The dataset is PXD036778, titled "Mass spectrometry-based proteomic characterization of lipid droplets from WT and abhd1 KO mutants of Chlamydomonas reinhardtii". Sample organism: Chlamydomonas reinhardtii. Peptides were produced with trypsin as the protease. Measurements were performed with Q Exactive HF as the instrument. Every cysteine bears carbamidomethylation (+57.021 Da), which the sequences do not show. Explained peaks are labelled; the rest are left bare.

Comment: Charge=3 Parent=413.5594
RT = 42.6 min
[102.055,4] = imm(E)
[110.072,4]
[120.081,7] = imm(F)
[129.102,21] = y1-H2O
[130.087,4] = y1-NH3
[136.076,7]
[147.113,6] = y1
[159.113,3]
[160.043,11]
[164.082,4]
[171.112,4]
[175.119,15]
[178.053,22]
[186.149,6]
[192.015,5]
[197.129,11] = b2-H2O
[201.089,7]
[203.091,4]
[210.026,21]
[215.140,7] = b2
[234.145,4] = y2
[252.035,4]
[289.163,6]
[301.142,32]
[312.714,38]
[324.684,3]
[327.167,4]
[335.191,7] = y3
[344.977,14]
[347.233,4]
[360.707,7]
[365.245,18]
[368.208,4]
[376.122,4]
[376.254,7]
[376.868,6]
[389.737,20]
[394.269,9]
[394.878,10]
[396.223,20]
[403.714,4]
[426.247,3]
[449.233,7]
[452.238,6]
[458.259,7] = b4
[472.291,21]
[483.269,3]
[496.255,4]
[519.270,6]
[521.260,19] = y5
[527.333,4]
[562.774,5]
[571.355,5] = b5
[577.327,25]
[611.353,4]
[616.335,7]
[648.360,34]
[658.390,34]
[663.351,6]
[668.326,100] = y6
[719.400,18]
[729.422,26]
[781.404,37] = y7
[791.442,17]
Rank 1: ITDKIFGETSK [99%]
Theoretical neutral mass: 1237.6554 Da
Precursor error: +0.8 ppm
Share of listed intensity explained: 30%
Source protein: phosphoglucomutase (alpha-D-glucose-1,6-bisphosphate-dependent) (CHLRE_06g278210v5, A8J8Z1)
Residues: 184-194
Observed mass: 1237.656 Da
Order not shown by the fragments: I1-T2, D3-K4, G7-E8